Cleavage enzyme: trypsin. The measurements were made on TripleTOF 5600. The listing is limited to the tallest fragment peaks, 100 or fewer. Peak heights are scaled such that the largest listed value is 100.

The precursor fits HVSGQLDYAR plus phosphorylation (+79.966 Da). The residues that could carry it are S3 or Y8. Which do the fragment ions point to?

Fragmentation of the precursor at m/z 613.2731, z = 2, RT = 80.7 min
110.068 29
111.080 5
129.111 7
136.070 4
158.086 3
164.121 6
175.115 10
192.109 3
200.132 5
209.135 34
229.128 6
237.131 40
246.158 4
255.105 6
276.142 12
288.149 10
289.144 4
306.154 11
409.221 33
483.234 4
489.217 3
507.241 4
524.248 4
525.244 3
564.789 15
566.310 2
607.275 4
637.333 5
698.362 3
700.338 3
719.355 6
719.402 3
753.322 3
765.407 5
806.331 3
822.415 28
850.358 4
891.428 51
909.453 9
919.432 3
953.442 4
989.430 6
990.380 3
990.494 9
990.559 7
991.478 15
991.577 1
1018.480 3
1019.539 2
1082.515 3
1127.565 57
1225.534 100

The site that agrees with y3 at 409.221, y5 at 637.333 and y7 at 822.415 is S3 and not Y8. HVS(ph)GQLDYAR, modified at S3.

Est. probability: 0.99
Ion assignments:
229.128,y2-NH3
246.158,y2
306.154,b3-H3PO4
409.221,y3
524.248,y4
637.333,y5
719.355,b7-H3PO4
822.415,y7
891.428,y8-H3PO4
1225.534,precursor